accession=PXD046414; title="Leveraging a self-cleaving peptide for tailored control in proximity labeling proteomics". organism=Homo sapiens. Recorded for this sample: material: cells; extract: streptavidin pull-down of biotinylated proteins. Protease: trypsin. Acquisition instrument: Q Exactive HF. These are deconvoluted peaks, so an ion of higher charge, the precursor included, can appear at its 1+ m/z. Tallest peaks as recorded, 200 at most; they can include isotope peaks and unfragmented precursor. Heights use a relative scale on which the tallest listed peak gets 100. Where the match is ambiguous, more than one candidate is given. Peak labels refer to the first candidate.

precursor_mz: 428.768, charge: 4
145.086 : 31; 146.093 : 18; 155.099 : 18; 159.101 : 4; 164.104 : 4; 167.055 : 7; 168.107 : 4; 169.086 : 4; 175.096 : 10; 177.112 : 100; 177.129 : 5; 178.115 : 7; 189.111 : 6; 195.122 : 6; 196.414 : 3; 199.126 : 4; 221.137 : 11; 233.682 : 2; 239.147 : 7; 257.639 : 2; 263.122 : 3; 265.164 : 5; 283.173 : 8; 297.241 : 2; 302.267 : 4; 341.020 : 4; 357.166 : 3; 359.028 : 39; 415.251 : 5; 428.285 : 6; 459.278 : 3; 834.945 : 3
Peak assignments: 159.101 y3^2, 177.112 b3-18^2
Proposed sequence: [Acetyl]-KLSLVAAMLLLLSAAR - about even